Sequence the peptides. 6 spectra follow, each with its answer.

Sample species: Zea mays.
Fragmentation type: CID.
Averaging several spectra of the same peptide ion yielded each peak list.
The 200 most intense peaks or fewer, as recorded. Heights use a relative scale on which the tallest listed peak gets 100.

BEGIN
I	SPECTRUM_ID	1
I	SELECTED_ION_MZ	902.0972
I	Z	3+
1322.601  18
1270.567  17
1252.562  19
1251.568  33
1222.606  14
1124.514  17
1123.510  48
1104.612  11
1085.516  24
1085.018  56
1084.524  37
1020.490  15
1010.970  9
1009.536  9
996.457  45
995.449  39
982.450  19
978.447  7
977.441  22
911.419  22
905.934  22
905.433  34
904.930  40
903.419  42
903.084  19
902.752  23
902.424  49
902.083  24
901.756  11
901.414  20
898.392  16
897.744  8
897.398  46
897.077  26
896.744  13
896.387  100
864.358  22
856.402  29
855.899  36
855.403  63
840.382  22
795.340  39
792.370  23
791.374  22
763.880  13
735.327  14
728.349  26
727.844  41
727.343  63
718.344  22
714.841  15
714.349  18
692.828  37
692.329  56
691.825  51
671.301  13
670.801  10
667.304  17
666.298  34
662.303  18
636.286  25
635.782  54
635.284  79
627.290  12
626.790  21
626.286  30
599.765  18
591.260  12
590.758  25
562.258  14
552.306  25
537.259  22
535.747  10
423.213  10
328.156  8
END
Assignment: VHDDM(+15.99)LLAASEALAQQVTEENFEK
Probability correct: 0.99
PTMs: oxidation on M5
Explained peaks: y3 at 423.213 | y4 at 537.259 | y5 at 666.298 | y6 at 795.340 | y7 at 896.387 | y8 at 995.449 | y9 at 1123.510 | y9++ at 562.258 | y10 at 1251.568 | y10++ at 626.286 | y11 at 1322.601 | y12++ at 718.344 | b7 at 840.382 | b8 at 911.419 | b9 at 982.450 | b11++ at 599.765 | b12++ at 635.284 | b13++ at 691.825 | b14++ at 727.343 | b15++ at 791.374 | b16++ at 855.403 | b17++ at 904.930 | y8-H2O at 977.441 | b11-H2O++ at 590.758 | b19-H2O++ at 1010.970 | b23-H2O++ at 1270.567 | parent+++ at 902.083 | int(AQQ) at 328.156 | b11-H2O++ isotope at 591.260 | y10++ isotope at 626.790 | y10++ 2nd isotope at 627.290 | b12++ isotope at 635.782 | b12++ 2nd isotope at 636.286 | y5 isotope at 667.304 | b13++ isotope at 692.329 | b13++ 2nd isotope at 692.828 | b14++ isotope at 727.844 | b14++ 2nd isotope at 728.349 | b16++ isotope at 855.899 | b16++ 2nd isotope at 856.402 | y7 isotope at 897.398 | y7 2nd isotope at 898.392 | parent+++ isotope at 902.424 | parent+++ 2nd isotope at 902.752 | parent+++ 3rd isotope at 903.084 | b17++ isotope at 905.433 | b17++ 2nd isotope at 905.934 | y8-H2O isotope at 978.447 | y8 isotope at 996.457 | y9 isotope at 1124.514 | y10 isotope at 1252.562

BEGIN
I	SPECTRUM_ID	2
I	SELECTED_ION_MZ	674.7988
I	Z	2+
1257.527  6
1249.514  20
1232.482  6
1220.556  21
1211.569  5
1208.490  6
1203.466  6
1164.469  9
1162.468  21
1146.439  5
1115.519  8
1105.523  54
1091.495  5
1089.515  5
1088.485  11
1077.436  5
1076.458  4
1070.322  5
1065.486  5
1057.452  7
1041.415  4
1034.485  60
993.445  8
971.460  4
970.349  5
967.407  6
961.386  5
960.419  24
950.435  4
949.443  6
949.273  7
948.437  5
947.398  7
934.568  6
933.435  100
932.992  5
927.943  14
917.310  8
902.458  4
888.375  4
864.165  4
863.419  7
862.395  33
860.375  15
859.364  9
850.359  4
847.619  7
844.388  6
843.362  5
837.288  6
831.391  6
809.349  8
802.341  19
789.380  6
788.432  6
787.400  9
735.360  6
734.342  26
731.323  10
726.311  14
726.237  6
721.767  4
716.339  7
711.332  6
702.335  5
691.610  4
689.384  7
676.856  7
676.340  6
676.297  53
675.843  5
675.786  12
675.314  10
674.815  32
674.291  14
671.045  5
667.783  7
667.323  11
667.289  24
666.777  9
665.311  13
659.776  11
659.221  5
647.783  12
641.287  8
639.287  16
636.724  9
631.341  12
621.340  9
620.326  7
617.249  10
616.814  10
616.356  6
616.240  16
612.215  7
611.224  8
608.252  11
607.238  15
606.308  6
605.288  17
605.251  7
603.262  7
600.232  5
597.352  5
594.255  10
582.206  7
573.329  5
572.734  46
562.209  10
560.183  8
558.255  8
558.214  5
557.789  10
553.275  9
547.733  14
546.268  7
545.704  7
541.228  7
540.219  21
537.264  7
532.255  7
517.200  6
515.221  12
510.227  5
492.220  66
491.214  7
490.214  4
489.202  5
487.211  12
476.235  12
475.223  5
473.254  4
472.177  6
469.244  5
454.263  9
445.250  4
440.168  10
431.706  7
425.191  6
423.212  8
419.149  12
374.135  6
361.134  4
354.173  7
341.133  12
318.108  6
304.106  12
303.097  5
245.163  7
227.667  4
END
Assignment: VSSDTGYVDYDK
Probability correct: 0.99
PTMs: none
Explained peaks: y3 at 425.191 | y4 at 540.219 | y5 at 639.287 | y6 at 802.341 | y7 at 859.364 | y8 at 960.419 | y10 at 1162.468 | y11 at 1249.514 | b8 at 809.349 | y10-H2O++ at 572.734 | y11-NH3 at 1232.482 | y11-H2O++ at 616.240 | y4 isotope at 541.228

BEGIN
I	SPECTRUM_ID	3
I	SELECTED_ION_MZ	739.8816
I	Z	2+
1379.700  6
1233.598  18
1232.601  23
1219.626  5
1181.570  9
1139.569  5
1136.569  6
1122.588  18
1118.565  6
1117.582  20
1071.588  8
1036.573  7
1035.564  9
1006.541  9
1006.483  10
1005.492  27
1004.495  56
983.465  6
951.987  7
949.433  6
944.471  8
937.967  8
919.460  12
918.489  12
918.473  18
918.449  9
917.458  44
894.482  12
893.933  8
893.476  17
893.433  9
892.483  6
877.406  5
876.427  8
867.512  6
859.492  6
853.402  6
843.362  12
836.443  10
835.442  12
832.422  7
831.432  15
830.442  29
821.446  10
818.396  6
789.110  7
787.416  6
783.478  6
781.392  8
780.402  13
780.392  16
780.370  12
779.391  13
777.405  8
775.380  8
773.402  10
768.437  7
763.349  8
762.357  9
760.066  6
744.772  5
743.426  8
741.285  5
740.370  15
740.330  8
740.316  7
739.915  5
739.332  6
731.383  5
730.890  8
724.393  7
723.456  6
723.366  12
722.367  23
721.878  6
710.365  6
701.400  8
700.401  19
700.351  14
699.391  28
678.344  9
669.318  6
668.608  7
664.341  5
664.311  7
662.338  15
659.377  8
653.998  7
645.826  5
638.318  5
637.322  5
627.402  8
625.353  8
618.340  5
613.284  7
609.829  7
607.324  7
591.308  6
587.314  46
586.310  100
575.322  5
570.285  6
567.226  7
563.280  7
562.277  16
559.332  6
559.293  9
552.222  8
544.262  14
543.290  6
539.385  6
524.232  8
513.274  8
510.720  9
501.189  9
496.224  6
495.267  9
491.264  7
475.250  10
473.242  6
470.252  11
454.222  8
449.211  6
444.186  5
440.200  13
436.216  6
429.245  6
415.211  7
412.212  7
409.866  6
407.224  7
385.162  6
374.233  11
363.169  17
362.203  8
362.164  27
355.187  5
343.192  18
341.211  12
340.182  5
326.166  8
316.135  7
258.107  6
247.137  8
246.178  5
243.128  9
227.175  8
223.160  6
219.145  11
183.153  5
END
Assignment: VFDLSSMLPDQVK
Probability correct: 0.99
PTMs: none
Explained peaks: y2 at 246.178 | y3 at 374.233 | y5 at 586.310 | y6 at 699.391 | y7 at 830.442 | y8 at 917.458 | y9 at 1004.495 | y10 at 1117.582 | y10++ at 559.293 | y11 at 1232.601 | y12 at 1379.700 | b2 at 247.137 | b3 at 362.164 | b4 at 475.250 | b5 at 562.277 | b8 at 893.433 | b5-H2O at 544.262 | b7-H2O at 762.357 | a2 at 219.145 | int(LPD) at 326.166 | int(LPDQ) at 454.222 | b5 isotope at 563.280 | y5 isotope at 587.314 | y6 isotope at 700.401 | y6 2nd isotope at 701.400 | b7-H2O isotope at 763.349 | y7 isotope at 831.432 | y7 2nd isotope at 832.422 | y8 isotope at 918.449 | y8 isotope at 918.473 | y9 isotope at 1005.492 | y9 2nd isotope at 1006.483 | y11 isotope at 1233.598

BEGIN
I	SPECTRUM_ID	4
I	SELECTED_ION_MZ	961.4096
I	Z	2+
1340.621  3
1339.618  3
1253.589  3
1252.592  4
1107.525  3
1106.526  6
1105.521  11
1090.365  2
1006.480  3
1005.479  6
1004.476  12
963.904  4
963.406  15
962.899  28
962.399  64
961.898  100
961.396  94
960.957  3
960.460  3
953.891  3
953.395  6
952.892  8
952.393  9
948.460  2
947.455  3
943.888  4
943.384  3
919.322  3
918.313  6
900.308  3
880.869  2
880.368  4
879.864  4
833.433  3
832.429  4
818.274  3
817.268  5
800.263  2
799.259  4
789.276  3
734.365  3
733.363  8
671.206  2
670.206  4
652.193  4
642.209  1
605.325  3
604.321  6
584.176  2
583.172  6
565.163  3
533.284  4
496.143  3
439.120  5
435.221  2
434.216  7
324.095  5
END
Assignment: YC(+57.02)DGSSFTGDVEAVDTAK
Probability correct: 0.99
PTMs: carbamidomethylation on C2
Explained peaks: y4 at 434.216 | y5 at 533.284 | y6 at 604.321 | y7 at 733.363 | y8 at 832.429 | y9 at 947.455 | y10 at 1004.476 | y11 at 1105.521 | y12 at 1252.592 | y13 at 1339.618 | y17++ at 879.864 | b2 at 324.095 | b3 at 439.120 | b4 at 496.143 | b5 at 583.172 | b6 at 670.206 | b7 at 817.268 | b8 at 918.313 | b10 at 1090.365 | b5-H2O at 565.163 | b6-H2O at 652.193 | b7-H2O at 799.259 | b8-H2O at 900.308 | a6 at 642.209 | a7 at 789.276 | parent-H2O++ at 952.393 | parent++ at 961.396 | y4 isotope at 435.221 | b5 isotope at 584.176 | y6 isotope at 605.325 | b6 isotope at 671.206 | y7 isotope at 734.365 | b7-H2O isotope at 800.263 | b7 isotope at 818.274 | y8 isotope at 833.433 | y17++ isotope at 880.368 | y17++ 2nd isotope at 880.869 | b8 isotope at 919.322 | y9 isotope at 948.460 | parent-H2O++ isotope at 952.892 | parent-H2O++ 2nd isotope at 953.395 | parent-H2O++ 3rd isotope at 953.891 | parent++ isotope at 961.898 | parent++ 2nd isotope at 962.399 | parent++ 3rd isotope at 962.899 | y10 isotope at 1005.479 | y10 2nd isotope at 1006.480 | y11 isotope at 1106.526 | y11 2nd isotope at 1107.525 | y12 isotope at 1253.589 | y13 isotope at 1340.621

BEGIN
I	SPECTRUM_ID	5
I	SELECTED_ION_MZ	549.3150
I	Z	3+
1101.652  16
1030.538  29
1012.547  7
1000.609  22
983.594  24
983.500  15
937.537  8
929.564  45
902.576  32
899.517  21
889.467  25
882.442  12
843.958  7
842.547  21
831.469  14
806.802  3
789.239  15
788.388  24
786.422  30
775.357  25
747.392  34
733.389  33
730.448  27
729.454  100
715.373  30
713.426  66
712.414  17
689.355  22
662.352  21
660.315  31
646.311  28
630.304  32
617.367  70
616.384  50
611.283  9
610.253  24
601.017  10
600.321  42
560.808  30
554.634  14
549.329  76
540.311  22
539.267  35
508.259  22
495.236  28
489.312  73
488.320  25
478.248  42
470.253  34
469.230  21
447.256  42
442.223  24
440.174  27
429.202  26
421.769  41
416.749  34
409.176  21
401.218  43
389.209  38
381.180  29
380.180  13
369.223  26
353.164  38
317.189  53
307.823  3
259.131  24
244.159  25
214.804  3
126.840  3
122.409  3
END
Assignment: VMVASGTASLLQIVTR
Probability correct: 0.99
PTMs: none
Explained peaks: y4 at 488.320 | y5 at 616.384 | y6 at 729.454 | y7 at 842.547 | y7++ at 421.769 | y8 at 929.564 | y9 at 1000.609 | y10 at 1101.652 | b4 at 401.218 | b7 at 646.311 | b11 at 1030.538 | y2-NH3 at 259.131 | y6-NH3 at 712.414 | y9-NH3 at 983.594 | b5-H2O at 470.253 | b11-H2O at 1012.547 | y6 isotope at 730.448

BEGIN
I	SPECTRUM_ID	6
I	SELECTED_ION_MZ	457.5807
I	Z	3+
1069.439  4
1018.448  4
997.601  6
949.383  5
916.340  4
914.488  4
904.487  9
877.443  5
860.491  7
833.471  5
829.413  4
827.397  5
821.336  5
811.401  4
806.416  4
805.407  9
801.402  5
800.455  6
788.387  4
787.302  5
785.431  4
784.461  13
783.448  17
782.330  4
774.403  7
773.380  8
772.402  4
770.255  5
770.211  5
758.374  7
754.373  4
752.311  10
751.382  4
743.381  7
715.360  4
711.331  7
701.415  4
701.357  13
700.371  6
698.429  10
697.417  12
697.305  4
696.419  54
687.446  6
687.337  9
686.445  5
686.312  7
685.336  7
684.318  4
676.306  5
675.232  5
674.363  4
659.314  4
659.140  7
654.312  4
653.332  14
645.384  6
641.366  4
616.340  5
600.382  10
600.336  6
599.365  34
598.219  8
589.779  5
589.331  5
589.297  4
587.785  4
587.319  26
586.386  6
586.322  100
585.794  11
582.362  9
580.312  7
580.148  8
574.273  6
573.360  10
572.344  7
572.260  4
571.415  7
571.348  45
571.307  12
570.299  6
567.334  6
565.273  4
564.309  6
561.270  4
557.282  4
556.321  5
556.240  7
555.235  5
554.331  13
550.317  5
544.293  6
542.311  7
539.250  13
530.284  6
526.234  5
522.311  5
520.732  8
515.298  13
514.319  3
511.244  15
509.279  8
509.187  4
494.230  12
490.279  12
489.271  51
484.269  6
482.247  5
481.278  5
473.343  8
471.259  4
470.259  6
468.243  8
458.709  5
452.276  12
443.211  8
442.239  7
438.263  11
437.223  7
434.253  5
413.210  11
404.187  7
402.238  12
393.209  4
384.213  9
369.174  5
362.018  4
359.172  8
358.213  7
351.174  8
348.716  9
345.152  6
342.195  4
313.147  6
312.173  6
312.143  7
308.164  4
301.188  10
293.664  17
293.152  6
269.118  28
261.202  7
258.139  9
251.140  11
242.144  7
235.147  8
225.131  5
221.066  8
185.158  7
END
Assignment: VLESLGADPSNIR
Probability correct: 0.90
PTMs: none
Explained peaks: y3 at 402.238 | y4 at 489.271 | y5 at 586.322 | y5++ at 293.664 | y6 at 701.357 | y6++ at 351.174 | y8 at 829.413 | b3 at 342.195 | b5 at 542.311 | y4-H2O at 471.259 | y6-NH3 at 684.318 | y7-H2O at 754.373 | y8-H2O at 811.401 | a5 at 514.319 | int(LGA) at 242.144 | int(SLG) at 258.139 | y4 isotope at 490.279 | y5 isotope at 587.319